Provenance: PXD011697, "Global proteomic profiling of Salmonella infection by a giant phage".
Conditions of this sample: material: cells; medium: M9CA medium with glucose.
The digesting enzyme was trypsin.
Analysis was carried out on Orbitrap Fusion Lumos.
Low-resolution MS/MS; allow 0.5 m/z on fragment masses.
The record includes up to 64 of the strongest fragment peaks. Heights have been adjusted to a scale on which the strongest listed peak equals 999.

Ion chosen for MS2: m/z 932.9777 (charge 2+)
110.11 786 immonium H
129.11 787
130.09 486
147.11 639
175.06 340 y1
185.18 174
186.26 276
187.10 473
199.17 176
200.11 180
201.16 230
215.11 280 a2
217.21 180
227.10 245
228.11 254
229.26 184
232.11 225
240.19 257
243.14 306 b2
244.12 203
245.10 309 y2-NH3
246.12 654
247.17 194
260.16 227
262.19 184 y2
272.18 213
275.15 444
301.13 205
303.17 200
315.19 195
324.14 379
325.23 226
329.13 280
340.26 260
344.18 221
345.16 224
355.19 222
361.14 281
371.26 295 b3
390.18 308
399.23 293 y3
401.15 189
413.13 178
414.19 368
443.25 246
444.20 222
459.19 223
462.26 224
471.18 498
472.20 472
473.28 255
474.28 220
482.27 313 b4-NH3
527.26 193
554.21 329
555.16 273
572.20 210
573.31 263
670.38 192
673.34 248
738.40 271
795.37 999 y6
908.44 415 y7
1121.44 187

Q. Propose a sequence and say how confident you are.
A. LEQQMNNVLPWLHSR, firm

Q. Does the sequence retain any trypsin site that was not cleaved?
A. None present.

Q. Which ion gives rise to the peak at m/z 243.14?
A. The m/z 243.14 peak is b2, meaning the first 2 residues (LE), charge 1+.

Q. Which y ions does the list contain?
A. y1, y2, y3, y6 and y7.